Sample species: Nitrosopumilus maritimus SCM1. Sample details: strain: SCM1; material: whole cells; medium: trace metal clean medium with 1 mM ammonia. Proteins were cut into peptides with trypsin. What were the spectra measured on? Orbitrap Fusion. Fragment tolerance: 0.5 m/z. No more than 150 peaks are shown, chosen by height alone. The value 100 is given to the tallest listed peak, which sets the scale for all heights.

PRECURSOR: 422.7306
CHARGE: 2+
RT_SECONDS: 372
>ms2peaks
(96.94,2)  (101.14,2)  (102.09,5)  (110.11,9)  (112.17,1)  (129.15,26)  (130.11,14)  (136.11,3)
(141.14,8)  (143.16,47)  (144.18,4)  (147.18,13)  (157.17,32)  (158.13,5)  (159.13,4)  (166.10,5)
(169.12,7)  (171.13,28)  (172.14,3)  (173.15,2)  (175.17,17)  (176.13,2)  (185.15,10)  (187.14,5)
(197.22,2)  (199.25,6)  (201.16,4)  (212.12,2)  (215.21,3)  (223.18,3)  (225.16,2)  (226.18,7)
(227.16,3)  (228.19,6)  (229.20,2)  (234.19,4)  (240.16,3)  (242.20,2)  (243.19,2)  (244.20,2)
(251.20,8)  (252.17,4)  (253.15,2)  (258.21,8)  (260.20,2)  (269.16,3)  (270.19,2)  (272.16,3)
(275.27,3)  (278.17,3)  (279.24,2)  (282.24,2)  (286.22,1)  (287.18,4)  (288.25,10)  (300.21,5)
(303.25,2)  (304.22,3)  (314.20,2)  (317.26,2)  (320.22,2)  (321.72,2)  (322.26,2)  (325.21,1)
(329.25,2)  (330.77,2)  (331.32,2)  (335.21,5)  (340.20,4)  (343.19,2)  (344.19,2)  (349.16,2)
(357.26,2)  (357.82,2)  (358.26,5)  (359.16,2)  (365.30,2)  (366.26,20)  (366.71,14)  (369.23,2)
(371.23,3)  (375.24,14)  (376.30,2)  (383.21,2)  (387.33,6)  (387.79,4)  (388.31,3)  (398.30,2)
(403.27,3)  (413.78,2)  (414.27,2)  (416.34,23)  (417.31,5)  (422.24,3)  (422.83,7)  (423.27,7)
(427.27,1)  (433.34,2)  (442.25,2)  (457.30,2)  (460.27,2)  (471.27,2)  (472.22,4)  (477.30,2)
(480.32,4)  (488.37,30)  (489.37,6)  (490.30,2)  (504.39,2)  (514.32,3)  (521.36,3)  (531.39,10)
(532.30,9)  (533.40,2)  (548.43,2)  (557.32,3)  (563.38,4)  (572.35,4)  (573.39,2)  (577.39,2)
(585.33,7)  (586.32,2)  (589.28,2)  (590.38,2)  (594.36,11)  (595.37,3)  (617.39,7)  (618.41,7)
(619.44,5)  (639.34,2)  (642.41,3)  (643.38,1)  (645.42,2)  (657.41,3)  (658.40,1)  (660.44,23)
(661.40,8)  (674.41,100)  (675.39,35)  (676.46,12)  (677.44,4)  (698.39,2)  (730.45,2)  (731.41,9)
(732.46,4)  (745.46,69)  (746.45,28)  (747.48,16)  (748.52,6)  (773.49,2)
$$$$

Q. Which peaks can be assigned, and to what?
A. {"175.17": "y1 +R", "304.22": "y2 +E", "375.24": "y3 +A", "488.37": "y4 +L", "617.39": "y5 +E", "674.41": "y6 +G", "745.46": "y7 +A", "171.13": "b2 +VA", "228.19": "b3 +G", "157.17": "y1-H2O", "287.18": "y2-NH3", "358.26": "y3-NH3", "471.27": "y4-NH3", "657.41": "y6-NH3", "143.16": "a2", "376.30": "y3 iso1", "489.37": "y4 iso1", "658.40": "y6-NH3 iso1", "675.39": "y6 iso1", "746.45": "y7 iso1"}

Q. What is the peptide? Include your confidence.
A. VAGELAER - 0.99

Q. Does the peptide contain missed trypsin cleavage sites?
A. Zero.

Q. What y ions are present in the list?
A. y1, y2, y3, y4, y5, y6 and y7.

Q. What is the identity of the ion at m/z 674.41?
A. The peak at m/z 674.41 is y6: the last 6 residues (GELAER), charge 1+.